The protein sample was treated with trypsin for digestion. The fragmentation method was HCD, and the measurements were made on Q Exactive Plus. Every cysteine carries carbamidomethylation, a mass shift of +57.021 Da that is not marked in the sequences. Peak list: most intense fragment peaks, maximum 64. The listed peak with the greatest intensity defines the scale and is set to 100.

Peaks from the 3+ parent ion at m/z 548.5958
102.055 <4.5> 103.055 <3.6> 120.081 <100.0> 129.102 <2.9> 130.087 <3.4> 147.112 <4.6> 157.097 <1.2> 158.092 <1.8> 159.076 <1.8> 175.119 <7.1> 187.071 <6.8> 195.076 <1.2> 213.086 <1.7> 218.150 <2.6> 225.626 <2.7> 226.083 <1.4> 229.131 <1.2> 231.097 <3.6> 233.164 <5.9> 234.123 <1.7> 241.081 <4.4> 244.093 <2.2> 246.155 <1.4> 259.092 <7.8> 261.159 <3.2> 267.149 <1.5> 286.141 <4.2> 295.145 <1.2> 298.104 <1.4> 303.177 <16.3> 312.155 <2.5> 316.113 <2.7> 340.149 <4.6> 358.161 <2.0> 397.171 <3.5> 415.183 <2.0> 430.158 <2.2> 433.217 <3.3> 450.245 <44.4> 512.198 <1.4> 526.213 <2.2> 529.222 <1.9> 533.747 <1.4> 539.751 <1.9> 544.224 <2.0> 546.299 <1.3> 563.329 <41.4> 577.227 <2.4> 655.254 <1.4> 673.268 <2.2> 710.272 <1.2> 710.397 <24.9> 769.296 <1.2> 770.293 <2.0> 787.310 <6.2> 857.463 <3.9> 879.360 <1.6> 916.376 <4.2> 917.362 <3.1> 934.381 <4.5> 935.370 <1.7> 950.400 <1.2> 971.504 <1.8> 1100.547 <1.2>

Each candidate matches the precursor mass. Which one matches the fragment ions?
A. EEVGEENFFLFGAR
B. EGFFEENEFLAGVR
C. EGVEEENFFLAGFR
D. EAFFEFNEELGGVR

Pick A, EEVGEENFFLFGAR. A count of matched b and y ions gives 17 for A, 2 for B, 15 for C and 1 for D.

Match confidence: 0.99
Explained peaks: a1 102.06, imm(F) 120.08, VG-CO internal 129.10, VG internal 157.10, y1-NH3 158.09, GE-CO internal 159.08, y1 175.12, GE internal 187.07, y4²⁺ 225.63, EN-H2O internal 226.08, y2-NH3 229.13, a2 231.10, FL-CO internal 233.16, b2-H2O 241.08, EN internal 244.09, y2 246.16, b2 259.09, FL internal 261.16, FF-CO internal 267.15, EVG internal 286.14, FF internal 295.15, GEE-H2O internal 298.10, y3 303.18, GEE internal 316.11, b3-H2O 340.15, b3 358.16, b4-H2O 397.17, b4 415.18, GEEN internal 430.16, y4-NH3 433.22, y4 450.25, b5-H2O 526.21, b5 544.22, y5-NH3 546.30, y5 563.33, b6-H2O 655.25, b6 673.27, y6 710.40, b7-H2O 769.30, b7 787.31, y7 857.46, b8-H2O 916.38, b8 934.38, y8 971.50, y9 1100.55